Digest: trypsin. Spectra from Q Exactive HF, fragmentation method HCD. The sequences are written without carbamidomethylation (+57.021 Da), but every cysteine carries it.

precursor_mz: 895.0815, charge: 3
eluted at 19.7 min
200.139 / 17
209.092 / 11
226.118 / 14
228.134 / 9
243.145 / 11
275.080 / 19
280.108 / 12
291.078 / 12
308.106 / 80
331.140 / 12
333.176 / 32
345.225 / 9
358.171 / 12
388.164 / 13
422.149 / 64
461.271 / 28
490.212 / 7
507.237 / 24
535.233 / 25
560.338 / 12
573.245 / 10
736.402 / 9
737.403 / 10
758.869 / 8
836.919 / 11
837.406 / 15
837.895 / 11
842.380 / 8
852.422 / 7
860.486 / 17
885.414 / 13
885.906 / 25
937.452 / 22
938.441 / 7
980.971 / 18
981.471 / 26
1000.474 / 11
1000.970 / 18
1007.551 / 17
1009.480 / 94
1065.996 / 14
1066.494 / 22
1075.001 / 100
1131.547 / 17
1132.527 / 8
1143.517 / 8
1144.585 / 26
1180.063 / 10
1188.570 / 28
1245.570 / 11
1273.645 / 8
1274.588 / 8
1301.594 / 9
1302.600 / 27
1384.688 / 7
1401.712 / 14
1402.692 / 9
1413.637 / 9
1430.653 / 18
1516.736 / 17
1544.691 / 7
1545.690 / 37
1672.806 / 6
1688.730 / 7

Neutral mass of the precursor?
Take the m/z, subtract 1.00728, multiply what remains by 3, and you get 2682.223 Da.

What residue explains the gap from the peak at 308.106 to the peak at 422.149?
The difference is 114.043, which corresponds to asparagine (N), residue mass 114.043.

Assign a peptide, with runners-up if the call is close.
1) FCNIMGSSNGVDQEHFSNVVKGEK: very high, 99%

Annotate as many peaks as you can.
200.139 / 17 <internal NI-CO>
209.092 / 11 <none>
226.118 / 14 <none>
228.134 / 9 <internal NI>
243.145 / 11 <none>
275.080 / 19 <internal CN>
280.108 / 12 <a2>
291.078 / 12 <none>
308.106 / 80 <b2>
331.140 / 12 <none>
333.176 / 32 <y3>
345.225 / 9 <none>
358.171 / 12 <internal SNGV>
388.164 / 13 <internal CNI>
422.149 / 64 <b3>
461.271 / 28 <y4>
490.212 / 7 <none>
507.237 / 24 <a4>
535.233 / 25 <b4>
560.338 / 12 <y5>
573.245 / 10 <none>
736.402 / 9 <none>
737.403 / 10 <none>
758.869 / 8 <y13++>
836.919 / 11 <y15++>
837.406 / 15 <none>
837.895 / 11 <none>
842.380 / 8 <none>
852.422 / 7 <none>
860.486 / 17 <y8>
885.414 / 13 <none>
885.906 / 25 <none>
937.452 / 22 <y17++>
938.441 / 7 <none>
980.971 / 18 <y18++>
981.471 / 26 <y18++ isotope>
1000.474 / 11 <y19-H2O++>
1000.970 / 18 <y19-NH3++>
1007.551 / 17 <y9>
1009.480 / 94 <y19++>
1065.996 / 14 <y20-H2O++>
1066.494 / 22 <y20-NH3++>
1075.001 / 100 <y20++>
1131.547 / 17 <y21++>
1132.527 / 8 <none>
1143.517 / 8 <none>
1144.585 / 26 <none>
1180.063 / 10 <none>
1188.570 / 28 <y22++>
1245.570 / 11 <none>
1273.645 / 8 <y11>
1274.588 / 8 <none>
1301.594 / 9 <none>
1302.600 / 27 <none>
1384.688 / 7 <y12-NH3>
1401.712 / 14 <y12>
1402.692 / 9 <none>
1413.637 / 9 <none>
1430.653 / 18 <none>
1516.736 / 17 <y13>
1544.691 / 7 <none>
1545.690 / 37 <none>
1672.806 / 6 <none>
1688.730 / 7 <none>

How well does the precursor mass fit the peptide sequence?
By calculation the m/z is 895.0795, which means an error of +2.2 ppm.

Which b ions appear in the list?
b2, b3 and b4.

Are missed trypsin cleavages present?
No cut occurred after K21, so the count is 1.

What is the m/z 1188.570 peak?
Ion: y22++. m/z: 1188.570. Corresponds to the last 22 residues (NIMGSSNGVDQEHFSNVVKGEK), charge 2+.